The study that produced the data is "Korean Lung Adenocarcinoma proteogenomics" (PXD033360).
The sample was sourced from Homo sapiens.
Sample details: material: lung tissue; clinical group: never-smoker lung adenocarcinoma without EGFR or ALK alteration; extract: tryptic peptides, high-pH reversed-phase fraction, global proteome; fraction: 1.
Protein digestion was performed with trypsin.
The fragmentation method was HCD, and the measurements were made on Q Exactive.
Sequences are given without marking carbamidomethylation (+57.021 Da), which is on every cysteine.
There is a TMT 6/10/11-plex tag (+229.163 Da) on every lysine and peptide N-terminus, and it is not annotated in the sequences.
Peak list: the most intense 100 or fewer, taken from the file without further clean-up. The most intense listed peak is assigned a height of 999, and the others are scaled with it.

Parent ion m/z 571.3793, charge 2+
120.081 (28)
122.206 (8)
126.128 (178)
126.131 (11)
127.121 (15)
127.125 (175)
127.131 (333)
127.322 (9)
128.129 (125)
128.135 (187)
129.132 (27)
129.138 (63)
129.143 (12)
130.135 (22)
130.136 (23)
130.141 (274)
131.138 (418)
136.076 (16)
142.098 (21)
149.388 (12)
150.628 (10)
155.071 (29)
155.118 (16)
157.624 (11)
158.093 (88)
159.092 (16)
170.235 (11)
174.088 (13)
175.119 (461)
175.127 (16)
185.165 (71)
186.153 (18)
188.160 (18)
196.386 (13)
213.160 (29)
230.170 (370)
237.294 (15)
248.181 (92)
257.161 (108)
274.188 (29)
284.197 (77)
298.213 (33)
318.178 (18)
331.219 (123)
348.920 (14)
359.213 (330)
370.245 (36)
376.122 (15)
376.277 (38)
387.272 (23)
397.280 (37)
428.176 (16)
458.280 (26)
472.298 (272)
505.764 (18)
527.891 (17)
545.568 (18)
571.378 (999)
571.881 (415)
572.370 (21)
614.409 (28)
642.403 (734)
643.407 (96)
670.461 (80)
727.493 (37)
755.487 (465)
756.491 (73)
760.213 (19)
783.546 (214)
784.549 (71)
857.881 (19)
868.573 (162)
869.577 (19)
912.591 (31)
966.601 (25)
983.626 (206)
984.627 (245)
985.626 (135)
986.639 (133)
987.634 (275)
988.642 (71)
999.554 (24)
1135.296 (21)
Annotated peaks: 126.128 reporter, 126.131 reporter, 127.121 reporter, 127.125 reporter, 127.131 reporter, 128.129 reporter, 128.135 reporter, 129.132 reporter, 129.138 reporter, 129.143 reporter, 130.135 reporter, 130.136 reporter, 130.141 reporter, 131.138 reporter, 158.093 y1-NH3, 175.119 y1, 185.165 LV-CO internal, 213.160 LV internal, 230.170 intact tag, 257.161 y2-NH3, 274.188 y2, 284.197 LVA internal, 298.213 ALL internal, 331.219 a1, 359.213 b1, 370.245 y3-NH3, 387.272 y3, 397.280 LVAL internal, 472.298 b2, 571.378 parent²⁺, 571.881 parent²⁺ isotope, 614.409 a4, 642.403 b4, 643.407 b4 isotope, 670.461 y6, 727.493 a5, 755.487 b5, 756.491 b5 isotope, 783.546 y7, 784.549 y7 isotope, 868.573 b6, 869.577 b6 isotope
Top candidate: ELVALLVR - 0.99
PTMs: only the fixed ones; Elemental formula: C50[13C]4H97N12[15N]O13; Calculated monoisotopic mass: 1140.7433 Da; Precursor error: +0.6 ppm; Cleavages seen: 6 of 7; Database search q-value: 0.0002; Measured neutral mass: 1140.744 Da